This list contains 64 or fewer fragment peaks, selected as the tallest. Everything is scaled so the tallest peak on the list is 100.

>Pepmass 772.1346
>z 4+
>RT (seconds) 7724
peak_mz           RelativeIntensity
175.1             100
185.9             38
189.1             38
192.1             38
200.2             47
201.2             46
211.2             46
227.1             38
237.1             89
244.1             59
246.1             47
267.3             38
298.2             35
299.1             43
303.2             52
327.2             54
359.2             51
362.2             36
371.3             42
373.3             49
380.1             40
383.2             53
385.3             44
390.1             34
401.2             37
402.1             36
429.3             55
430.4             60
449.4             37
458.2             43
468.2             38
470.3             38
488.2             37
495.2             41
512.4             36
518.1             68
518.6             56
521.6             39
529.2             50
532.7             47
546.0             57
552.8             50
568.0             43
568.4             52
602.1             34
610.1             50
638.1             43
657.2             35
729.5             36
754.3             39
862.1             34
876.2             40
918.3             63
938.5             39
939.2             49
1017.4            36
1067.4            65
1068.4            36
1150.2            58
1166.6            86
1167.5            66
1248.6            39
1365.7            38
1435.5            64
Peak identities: 175.1 [y1 +R] | 246.1 [y2 +A] | 359.2 [y3 +L] | 938.5 [y8] | 1067.4 [y9 +E] | 1166.6 [y10 +V] | 380.1 [b3 +TYD] | 237.1 [a2] | 430.4 [y4 or b7^2+] | 1068.4 [y9 iso1] | 1167.5 [y10 iso1]
What it could be:
- TYDAHRDGFVIAGGGGM[Oxidation]VVVEELEHALAR | 0.90
PTMs: oxidation on M17
Molecular formula: C134H209N39O43S
Calculated monoisotopic mass: 3084.5087 Da
Share of listed intensity explained: 22%
Backbone bonds with an ion: 7 of 28
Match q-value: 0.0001
Protein match: 3-oxoacyl-[acyl-carrier-protein] synthase 1 (fabB, P0A953)
Species: Escherichia coli
Measured neutral mass: 3084.509 Da

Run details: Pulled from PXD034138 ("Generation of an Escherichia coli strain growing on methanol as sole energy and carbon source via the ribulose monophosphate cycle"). The origin of the sample is Escherichia coli. Sample details: material: cells. The enzyme used for digestion was trypsin. Run on Orbitrap Fusion Lumos. Low-resolution MS/MS; allow 0.5 m/z on fragment masses.